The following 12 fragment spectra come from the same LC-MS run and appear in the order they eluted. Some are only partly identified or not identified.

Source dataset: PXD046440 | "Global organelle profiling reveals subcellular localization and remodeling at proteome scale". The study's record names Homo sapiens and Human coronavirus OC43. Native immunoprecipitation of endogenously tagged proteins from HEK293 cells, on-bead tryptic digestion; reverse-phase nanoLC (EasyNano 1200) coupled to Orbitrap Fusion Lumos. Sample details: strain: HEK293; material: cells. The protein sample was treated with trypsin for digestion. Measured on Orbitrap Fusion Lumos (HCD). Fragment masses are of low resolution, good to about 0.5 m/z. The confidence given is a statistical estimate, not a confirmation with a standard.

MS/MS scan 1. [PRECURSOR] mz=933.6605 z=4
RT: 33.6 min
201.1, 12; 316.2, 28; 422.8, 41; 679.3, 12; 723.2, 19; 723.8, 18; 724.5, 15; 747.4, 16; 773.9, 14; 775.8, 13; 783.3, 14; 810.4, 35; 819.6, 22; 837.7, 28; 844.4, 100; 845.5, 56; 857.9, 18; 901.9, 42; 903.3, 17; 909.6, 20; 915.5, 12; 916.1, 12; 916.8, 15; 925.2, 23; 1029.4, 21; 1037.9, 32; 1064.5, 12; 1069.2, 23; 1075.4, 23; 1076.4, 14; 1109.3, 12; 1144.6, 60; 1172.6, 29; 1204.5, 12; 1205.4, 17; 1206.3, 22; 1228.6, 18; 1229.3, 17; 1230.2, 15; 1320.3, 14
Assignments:
747.4	y(7)
844.4	y(8) +P
422.8	y(8)^2
915.5	y(9) +A
1075.4	y(10) +C(cam)
1204.5	y(11) +E
810.4	y(23)^3
1069.2	y(30)^3
201.1	b(2) +EA
316.2	b(3) +D
783.3	b(14)^2
1037.9	b(19)^2
1172.6	b(22)^2 +PDG
1229.3	b(23)^2 +L
1206.3	y(23)-18^2
1320.3	b(25)-18^2
723.2	y(21)^3 or y(14)^2
845.5	y(8) 13C
1076.4	y(10) 13C
Interpretation: EADLVTTHELGHN(deam)FGAEHDPDGLAEC(cam)APNEDQGGK
Est. probability: 0.45
Alternatives: EADLVTTHELGHNFGAEHDPDGLAEC(cam)APNEDQGGK selected as M+1 [0.40]

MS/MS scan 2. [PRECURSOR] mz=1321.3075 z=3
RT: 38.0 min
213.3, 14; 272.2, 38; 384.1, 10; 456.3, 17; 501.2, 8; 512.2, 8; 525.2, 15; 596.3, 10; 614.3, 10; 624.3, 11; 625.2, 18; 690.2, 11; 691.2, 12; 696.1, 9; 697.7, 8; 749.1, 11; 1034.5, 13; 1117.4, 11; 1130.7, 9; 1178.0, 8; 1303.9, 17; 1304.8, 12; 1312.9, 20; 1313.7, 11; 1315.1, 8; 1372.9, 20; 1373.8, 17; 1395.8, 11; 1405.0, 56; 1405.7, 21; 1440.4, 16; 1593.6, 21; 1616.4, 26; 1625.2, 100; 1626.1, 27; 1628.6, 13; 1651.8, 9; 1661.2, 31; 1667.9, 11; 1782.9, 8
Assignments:
272.2	y(2) +PR
690.2	y(6)
697.7	y(12)^2
1667.9	y(15) +ATT
1782.9	y(16) +D
1034.5	y(19)^2 +PTS
1312.9	y(25)^2
1405.0	y(27)^2 +PS
1625.2	y(32)^2
1661.2	y(33)^2 +A
213.3	b(2) +IV
1395.8	y(27)-18^2
1616.4	y(32)-18^2
1651.8	y(33)-18^2
525.2	b(6)-18
624.3	b(7)-18
614.3	a(7)
456.3	y(4) or b(5)
1440.4	y(28)^2 or b(31)-18^2
Interpretation: IVVGSSVAPGN(deam)TAPSPSSPTSPTSDATTSLEM(ox)NNPHAIPR
Est. probability: 0.40
Alternatives: IVVGSSVAPGNTAPSPSSPTSPTSDATTSLEM(ox)NNPHAIPR selected as M+1 [0.10]; IVVGSSVAPGNTAPSPSSPTSPTSDATTSLEM(ox)NN(deam)PHAIPR [0.10]; IVVGSSVAPGNTAPSPSSPTSPTSDATTSLEM(ox)N(deam)NPHAIPR [0.05]

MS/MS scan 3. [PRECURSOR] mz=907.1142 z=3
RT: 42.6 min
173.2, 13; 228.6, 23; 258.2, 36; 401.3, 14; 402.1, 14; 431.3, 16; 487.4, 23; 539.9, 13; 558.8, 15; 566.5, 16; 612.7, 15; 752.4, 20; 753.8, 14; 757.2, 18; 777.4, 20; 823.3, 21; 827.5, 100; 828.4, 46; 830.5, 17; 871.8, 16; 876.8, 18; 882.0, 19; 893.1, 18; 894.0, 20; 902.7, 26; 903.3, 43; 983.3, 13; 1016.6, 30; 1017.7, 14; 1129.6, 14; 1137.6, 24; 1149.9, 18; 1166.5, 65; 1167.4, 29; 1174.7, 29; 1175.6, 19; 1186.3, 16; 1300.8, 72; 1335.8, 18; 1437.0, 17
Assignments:
487.4	y(5)
827.5	y(9)
902.7	y(19)^2
1016.6	y(21)^2 +NN
1174.7	y(24)^2 +GQM
258.2	b(3) +SGL
401.3	b(8)^2
828.4	y(9) 13C
Interpretation: SGLLGQMNNPSTNGVNGHLPGDALAAGR selected as M+1
Est. probability: 0.50

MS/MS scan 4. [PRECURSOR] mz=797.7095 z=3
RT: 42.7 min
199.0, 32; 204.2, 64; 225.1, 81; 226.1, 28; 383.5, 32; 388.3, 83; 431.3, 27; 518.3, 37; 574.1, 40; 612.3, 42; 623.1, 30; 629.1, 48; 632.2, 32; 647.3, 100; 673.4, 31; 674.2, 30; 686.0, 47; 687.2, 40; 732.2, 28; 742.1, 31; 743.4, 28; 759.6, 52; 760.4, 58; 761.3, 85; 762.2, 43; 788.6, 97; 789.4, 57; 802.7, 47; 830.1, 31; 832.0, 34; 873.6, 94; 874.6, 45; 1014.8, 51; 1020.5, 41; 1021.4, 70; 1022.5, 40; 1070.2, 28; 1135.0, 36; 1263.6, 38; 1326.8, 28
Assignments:
204.2	y(2) +GK
431.3	y(4) +NL
518.3	y(5) +S
647.3	y(6) +E
760.4	y(7) +L
873.6	y(8) +L
1020.5	y(9) +F
632.2	y(11)^2 +QN
225.1	b(2) +SH
388.3	b(3) +Y
574.1	b(5) +AD
673.4	b(6) +V
629.1	b(11)^2
686.0	b(12)^2 +N
759.6	b(13)^2 +F
743.4	y(7)-17
874.6	y(8) 13C
Interpretation: SHYADVDPENQNFLLESNLGK selected as M+1
Est. probability: 0.35
Alternatives: SHYADVDPENQ(deam)NFLLESNLGK [0.30]; SHYADVDPENQN(deam)FLLESNLGK [0.15]; SHYADVDPEN(deam)QNFLLESNLGK [0.10]

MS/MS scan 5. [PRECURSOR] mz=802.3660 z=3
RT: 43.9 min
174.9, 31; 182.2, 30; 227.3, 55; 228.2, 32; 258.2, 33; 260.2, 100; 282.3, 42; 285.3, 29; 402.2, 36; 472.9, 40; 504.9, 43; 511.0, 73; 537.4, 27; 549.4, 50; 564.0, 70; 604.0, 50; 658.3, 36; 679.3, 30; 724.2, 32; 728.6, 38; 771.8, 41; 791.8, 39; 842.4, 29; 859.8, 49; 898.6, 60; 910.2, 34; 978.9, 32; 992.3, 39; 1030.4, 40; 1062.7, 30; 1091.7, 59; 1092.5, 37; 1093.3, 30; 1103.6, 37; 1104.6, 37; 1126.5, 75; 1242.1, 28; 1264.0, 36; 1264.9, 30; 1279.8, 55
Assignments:
549.4	y(5)
898.6	y(8) +GYE
1126.5	y(10) +PM
564.0	y(10)^2
859.8	y(16)^2
260.2	b(2) +VC(cam)
Interpretation: VC(cam)ISILHAPGDDPMGYESSAER selected as M+1
Est. probability: 0.40

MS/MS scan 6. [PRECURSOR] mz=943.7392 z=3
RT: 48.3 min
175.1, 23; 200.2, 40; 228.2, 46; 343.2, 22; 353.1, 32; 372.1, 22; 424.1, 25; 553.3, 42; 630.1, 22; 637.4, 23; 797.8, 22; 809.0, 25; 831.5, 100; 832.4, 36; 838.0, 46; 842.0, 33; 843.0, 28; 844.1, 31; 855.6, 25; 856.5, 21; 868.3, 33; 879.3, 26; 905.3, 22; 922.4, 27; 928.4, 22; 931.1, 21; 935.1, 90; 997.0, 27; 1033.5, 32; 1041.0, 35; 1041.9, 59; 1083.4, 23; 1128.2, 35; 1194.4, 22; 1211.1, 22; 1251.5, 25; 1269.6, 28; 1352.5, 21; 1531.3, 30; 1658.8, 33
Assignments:
175.1	y(1) +R
831.5	y(7)
1269.6	y(11)
879.3	y(15)^2
630.1	y(16)^3 +Q(deam)
1041.9	y(18)^2 +PV
1128.2	y(20)^2 +GD
1251.5	y(11)-18
935.1	y(16)-18^2
832.4	y(7) 13C
Interpretation: EDGSADGDPVQ(deam)IDFIDSHVPGEDEER
Est. probability: 0.60
Alternatives: EDGSADGDPVQIDFIDSHVPGEDEER selected as M+1 [0.25]

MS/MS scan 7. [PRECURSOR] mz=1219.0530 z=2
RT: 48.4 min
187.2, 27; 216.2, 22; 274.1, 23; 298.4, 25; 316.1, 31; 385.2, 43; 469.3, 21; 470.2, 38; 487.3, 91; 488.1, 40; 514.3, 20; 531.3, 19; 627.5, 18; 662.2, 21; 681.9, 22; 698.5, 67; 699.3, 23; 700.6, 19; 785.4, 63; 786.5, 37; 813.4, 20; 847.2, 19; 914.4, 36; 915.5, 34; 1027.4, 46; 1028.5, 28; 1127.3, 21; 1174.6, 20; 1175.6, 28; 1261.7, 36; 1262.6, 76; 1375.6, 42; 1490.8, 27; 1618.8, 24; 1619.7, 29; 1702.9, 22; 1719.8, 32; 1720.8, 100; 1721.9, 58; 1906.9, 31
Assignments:
487.3	y(4)
698.5	y(6) +PN
785.4	y(7) +S
914.4	y(8) +E
1027.4	y(9) +L
1174.6	y(10) +F
1261.7	y(11) +S
1618.8	y(14) +EDI
1719.8	y(15) +T
216.2	b(2) +SQ
531.3	b(5) +EGE
1175.6	b(11)
1262.6	b(12) +S
469.3	y(4)-18
385.2	b(4)-17
514.3	b(5)-17
1720.8	b(16)-18
488.1	y(4) 13C
786.5	y(7) 13C
1028.5	y(9) 13C
1619.7	y(14) 13C
1721.9	b(16)-18 13C
Interpretation: SQEGESVTEDISFLESPNPENK selected as M+1
Est. probability: 0.45

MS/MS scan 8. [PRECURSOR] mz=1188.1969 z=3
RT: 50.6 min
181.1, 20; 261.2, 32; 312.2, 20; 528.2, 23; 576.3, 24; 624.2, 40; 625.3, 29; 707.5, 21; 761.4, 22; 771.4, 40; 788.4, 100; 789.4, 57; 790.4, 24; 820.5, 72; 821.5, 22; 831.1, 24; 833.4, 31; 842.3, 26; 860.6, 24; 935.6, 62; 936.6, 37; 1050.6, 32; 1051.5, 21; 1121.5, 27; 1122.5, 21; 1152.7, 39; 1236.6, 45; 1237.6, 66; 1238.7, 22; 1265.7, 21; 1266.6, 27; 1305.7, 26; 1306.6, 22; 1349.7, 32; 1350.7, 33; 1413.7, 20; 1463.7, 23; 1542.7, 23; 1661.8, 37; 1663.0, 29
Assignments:
261.2	y(2) +NK
576.3	y(5) +SDL
788.4	y(7) +PD
935.6	y(8) +F
1050.6	y(9) +D
1121.5	y(10) +A
1236.6	y(11) +D
1349.7	y(12) +L
831.1	y(15)^2 +PTL
1266.6	b(12)
1413.7	b(13) +F
707.5	b(13)^2
1542.7	b(14) +E
771.4	y(7)-17
1305.7	b(25)-18^2
789.4	y(7) 13C
936.6	y(8) 13C
1051.5	y(9) 13C
1122.5	y(10) 13C
1350.7	y(12) 13C
Interpretation: VN(deam)EHGSPVSEDNFEEGSSPTLLDADFPDSDLNK
Est. probability: 0.45
Alternatives: VNEHGSPVSEDNFEEGSSPTLLDADFPDSDLNK selected as M+1 [0.10]; VNEHGSPVSEDN(deam)FEEGSSPTLLDADFPDSDLNK [0.10]

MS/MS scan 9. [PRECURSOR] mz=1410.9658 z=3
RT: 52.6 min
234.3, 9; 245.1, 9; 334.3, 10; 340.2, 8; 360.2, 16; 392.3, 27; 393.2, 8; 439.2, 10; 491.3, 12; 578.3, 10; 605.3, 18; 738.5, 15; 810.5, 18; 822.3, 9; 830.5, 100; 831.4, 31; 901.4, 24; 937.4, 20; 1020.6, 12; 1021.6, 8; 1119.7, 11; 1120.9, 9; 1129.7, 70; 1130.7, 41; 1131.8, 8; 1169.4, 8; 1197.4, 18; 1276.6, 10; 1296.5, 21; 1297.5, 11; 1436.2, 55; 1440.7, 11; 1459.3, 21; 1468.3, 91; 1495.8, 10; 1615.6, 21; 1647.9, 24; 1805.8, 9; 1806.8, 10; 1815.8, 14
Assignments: no ion series assigned
Interpretation: no confident match

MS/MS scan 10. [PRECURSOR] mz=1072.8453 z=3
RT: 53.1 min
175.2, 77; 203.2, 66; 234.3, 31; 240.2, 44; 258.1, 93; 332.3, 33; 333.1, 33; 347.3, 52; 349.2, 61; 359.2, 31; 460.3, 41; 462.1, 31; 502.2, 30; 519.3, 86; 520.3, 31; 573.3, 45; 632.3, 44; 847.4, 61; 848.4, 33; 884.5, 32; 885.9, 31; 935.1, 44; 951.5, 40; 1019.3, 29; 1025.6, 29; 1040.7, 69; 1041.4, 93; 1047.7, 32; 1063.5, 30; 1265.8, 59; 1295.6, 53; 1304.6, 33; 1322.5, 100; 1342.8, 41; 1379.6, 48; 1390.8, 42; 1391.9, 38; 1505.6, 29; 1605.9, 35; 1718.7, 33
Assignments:
234.3	y(2) +SK
347.3	y(3) +L
462.1	y(4) +D
519.3	y(5) +G
632.3	y(6) +I
847.4	y(8) +SQ
1390.8	y(13)
935.1	y(17)^2
1322.5	y(24)^2
203.2	b(2) +AM
332.3	b(3) +E
460.3	b(4) +Q
573.3	b(5) +I
502.2	y(5)-17
175.2	a(2)
520.3	y(5) 13C
848.4	y(8) 13C
1391.9	y(13) 13C
Interpretation: AMEQINSC(cam)TALQHLDLSDNNISQIGDLSK selected as M+1
Est. probability: 0.30
Alternatives: AMEQINSC(cam)TALQHLDLSDN(deam)NISQIGDLSK [0.20]; AMEQINSC(cam)TALQHLDLSDNN(deam)ISQIGDLSK [0.15]; AMEQINSC(cam)TALQ(deam)HLDLSDNNISQIGDLSK [0.10]

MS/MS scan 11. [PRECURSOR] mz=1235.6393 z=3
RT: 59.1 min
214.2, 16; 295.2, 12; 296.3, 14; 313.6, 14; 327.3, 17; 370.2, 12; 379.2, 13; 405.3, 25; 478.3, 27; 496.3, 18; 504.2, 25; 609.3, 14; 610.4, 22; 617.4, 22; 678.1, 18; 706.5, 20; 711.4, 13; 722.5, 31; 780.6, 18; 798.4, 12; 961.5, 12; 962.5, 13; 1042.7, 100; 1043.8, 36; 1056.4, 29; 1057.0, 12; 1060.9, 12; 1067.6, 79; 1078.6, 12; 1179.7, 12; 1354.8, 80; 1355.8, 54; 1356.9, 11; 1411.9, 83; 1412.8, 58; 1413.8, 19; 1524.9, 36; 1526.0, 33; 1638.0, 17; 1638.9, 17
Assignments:
405.3	y(3) +TER
504.2	y(4) +V
617.4	y(5) +I
1042.7	y(9)
1354.8	y(12) +PSQ
678.1	y(12)^2
1411.9	y(13) +G
706.5	y(13)^2
1524.9	y(14) +L
1638.0	y(15) +I
214.2	b(2) +NV
327.3	b(3) +I
1078.6	b(10)
1179.7	b(11) +T
610.4	b(6)-18
711.4	b(7)-18
798.4	b(8)-18
961.5	b(9)-18
962.5	b(9)-17
1043.8	y(9) 13C
1355.8	y(12) 13C
1412.8	y(13) 13C
1526.0	y(14) 13C
1638.9	y(15) 13C
Interpretation: NVIATETSYVTGSTM(ox)PPTTVILGPSQPQSLIVTER selected as M+1
Est. probability: 0.60
Alternatives: NVIATETSYVTGSTM(ox)PPTTVILGPSQ(deam)PQSLIVTER [0.10]; NVIATETSYVTGSTM(ox)PPTTVILGPSQPQ(deam)SLIVTER [0.05]

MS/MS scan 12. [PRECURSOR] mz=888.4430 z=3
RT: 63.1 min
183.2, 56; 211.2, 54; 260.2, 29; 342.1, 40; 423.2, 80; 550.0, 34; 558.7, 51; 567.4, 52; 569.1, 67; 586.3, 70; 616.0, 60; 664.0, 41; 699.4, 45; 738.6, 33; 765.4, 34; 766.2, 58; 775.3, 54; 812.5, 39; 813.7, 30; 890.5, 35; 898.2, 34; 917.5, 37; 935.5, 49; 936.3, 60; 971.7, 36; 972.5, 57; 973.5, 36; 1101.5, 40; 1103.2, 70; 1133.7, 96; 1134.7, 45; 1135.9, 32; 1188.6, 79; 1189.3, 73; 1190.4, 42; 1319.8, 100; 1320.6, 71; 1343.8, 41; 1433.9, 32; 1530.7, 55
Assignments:
260.2	y(2) +IK
423.2	y(3) +Y
586.3	y(4) +Y
699.4	y(5) +L
812.5	y(6) +L
972.5	y(7) +C(cam)
1101.5	y(8) +E
1188.6	y(9) +S
1319.8	y(10) +M
765.4	y(12)^2 +PL
775.3	b(7)
890.5	b(8) +N(deam)
738.6	b(13)^2
664.0	b(12)-18^2
917.5	b(16)-18^2
973.5	y(7) 13C
1320.6	y(10) 13C
Interpretation: TPHLVNLN(deam)EDPLMSEC(cam)LLYYIK
Est. probability: 0.50
Alternatives: TPHLVNLNEDPLMSEC(cam)LLYYIK selected as M+1 [0.40]